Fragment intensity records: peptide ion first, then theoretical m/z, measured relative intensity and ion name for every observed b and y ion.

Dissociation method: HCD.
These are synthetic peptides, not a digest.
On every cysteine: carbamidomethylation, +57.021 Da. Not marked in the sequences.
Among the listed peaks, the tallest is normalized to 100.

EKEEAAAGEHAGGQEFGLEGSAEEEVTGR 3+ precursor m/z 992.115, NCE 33
175.119	70 <y1>
232.140	26 <y2>
258.145	34 <b2>
333.188	21 <y3>
690.342	23 <y6>
805.371	34 <y15 2+>
890.421	20 <y8>
977.453	34 <y9>
1034.475	100 <y10>
1163.517	56 <y11>
1333.623	53 <y13>
1480.691	29 <y14>
1851.836	22 <y18>

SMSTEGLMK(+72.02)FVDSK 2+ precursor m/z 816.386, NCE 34
147.113	21 <y1>
219.080	92 <b2>
234.145	90 <y2>
306.112	23 <b3>
349.172	75 <y3>
407.159	2 <b4>
448.240	61 <y4>
536.202	2 <b5>
595.309	100 <y5>
613.310	10 <y10 2+>
706.308	3 <b7>
795.425	71 <y6>
926.465	84 <y7>
1039.549	20 <y8>
1096.571	97 <y9>
1225.613	31 <y10>
1326.661	18 <y11>
1413.693	29 <y12>

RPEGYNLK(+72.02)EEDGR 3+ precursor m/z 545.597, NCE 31
175.119	72 <y1>
232.140	52 <y2>
254.161	2 <b2>
302.148	9 <b5 2+>
303.130	1 <y5 2+>
347.167	16 <y3>
359.169	6 <b6 2+>
383.204	9 <b3>
403.188	22 <y6 2+>
415.711	4 <b7 2+>
440.225	15 <b4>
459.730	7 <y7 2+>
476.210	38 <y4>
603.289	15 <b5>
605.253	100 <y5>
626.794	1 <y10 2+>
717.331	44 <b6>
730.836	1 <b12 2+>
805.369	50 <y6>
830.416	30 <b7>
918.453	3 <y7>
1030.532	5 <b8>

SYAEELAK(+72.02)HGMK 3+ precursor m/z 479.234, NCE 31
147.113	14 <y1>
236.620	1 <y4 2+>
251.103	100 <b2>
278.153	1 <y2>
322.140	1 <b3>
336.679	1 <y5 2+>
372.197	2 <y6 2+>
428.739	1 <y7 2+>
451.182	1 <b4>
472.234	6 <y4>
493.260	2 <y8 2+>
557.782	3 <y9 2+>
579.775	1 <b10 2+>
580.225	3 <b5>
593.300	13 <y10 2+>
672.350	4 <y5>
674.832	1 <y11 2+>
693.309	4 <b6>
856.471	5 <y7>
964.462	1 <b8>
985.514	3 <y8>
1114.556	1 <y9>

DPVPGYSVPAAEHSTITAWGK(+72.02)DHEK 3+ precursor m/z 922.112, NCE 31
147.113	8 <y1>
207.111	1 <y3 2+>
213.087	100 <b2>
276.155	6 <y2>
312.155	58 <b3>
413.214	29 <y3>
466.230	5 <b5>
486.233	27 <y7 2+>
528.241	14 <y4>
572.275	2 <y9 2+>
679.341	2 <y11 2+>
785.379	22 <y6>
791.386	3 <y13 2+>
855.908	6 <y14 2+>
891.426	9 <y15 2+>
912.446	6 <b9>
971.458	23 <y7>
975.471	71 <y17 2+>
983.483	1 <b10>
1025.005	5 <y18 2+>
1042.495	4 <y8>
1054.520	2 <b11>
1068.521	19 <y19 2+>
1143.543	28 <y9>
1150.053	2 <y20 2+>
1178.564	6 <y21 2+>
1227.090	54 <y22 2+>
1256.627	10 <y10>
1276.624	4 <y23 2+>
1357.675	10 <y11>
1444.707	8 <y12>
1581.766	8 <y13>
1949.935	21 <y17>

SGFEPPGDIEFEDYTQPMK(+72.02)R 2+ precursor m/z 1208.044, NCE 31
145.061	1 <b2>
175.119	12 <y1>
292.129	9 <b3>
375.235	5 <y2>
421.172	2 <b4>
518.225	5 <b5>
603.328	24 <y4>
672.299	1 <b7>
693.822	1 <y10 2+>
731.387	6 <y5>
787.326	1 <b8>
832.435	3 <y6>
872.398	1 <y13 2+>
900.410	5 <b9>
949.435	3 <y15 2+>
995.498	8 <y7>
997.962	100 <y16 2+>
1029.452	1 <b10>
1110.525	3 <y8>
1239.567	4 <y9>
1305.563	1 <b12>
1386.636	4 <y10>
1515.678	4 <y11>
1628.762	1 <y12>
1684.701	1 <b15>
1743.789	2 <y13>
1800.811	2 <y14>
1812.760	1 <b16>
1897.864	2 <y15>
1994.916	1 <y16>

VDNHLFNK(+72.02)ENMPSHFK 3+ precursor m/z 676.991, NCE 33
147.113	18 <y1>
215.103	5 <b2>
294.181	19 <y2>
308.166	14 <y5 2+>
373.686	2 <y6 2+>
431.240	18 <y3>
466.204	16 <b4>
518.272	14 <y4>
520.762	21 <b8 2+>
579.289	34 <b5>
585.283	5 <b9 2+>
615.325	100 <y5>
642.304	6 <b10 2+>
707.825	2 <b11 2+>
726.357	24 <b6>
746.365	21 <y6>
756.351	4 <b12 2+>
840.400	30 <b7>
860.408	39 <y7>
989.451	16 <y8>
1040.516	15 <b8>
1169.559	9 <b9>
1189.567	4 <y9>
1283.601	9 <b10>
1303.610	3 <y10>
1414.642	3 <b11>
1450.678	3 <y11>

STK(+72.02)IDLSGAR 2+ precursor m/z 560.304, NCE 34
175.119	31 <y1>
189.087	9 <b2>
246.156	3 <y2>
303.178	9 <y3>
389.203	17 <b3>
390.210	22 <y4>
466.264	7 <y8 2+>
503.294	42 <y5>
516.788	2 <y9 2+>
618.321	100 <y6>
731.405	92 <y7>
931.521	37 <y8>

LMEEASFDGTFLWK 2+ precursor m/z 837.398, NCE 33
147.113	100 <y1>
245.132	36 <b2>
333.192	32 <y2>
374.174	9 <b3>
446.276	22 <y3>
503.217	9 <b4>
507.258	6 <y8 2+>
593.345	12 <y4>
751.414	21 <y6>
866.441	17 <y7>
1013.509	19 <y8>
1100.541	34 <y9>
1171.578	20 <y10>
1300.621	44 <y11>
1429.663	14 <y12>

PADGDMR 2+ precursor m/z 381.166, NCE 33
169.097	14 <b2>
175.119	100 <y1>
284.124	7 <b3>
341.146	9 <b4>

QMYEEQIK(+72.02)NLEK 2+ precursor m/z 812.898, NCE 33
147.113	62 <y1>
260.106	38 <b2>
276.155	41 <y2>
389.239	24 <y3>
423.170	16 <b3>
503.282	53 <y4>
703.398	100 <y5>
816.483	55 <y6>
944.541	33 <y7>
1073.584	77 <y8>
1202.626	41 <y9>
1365.690	56 <y10>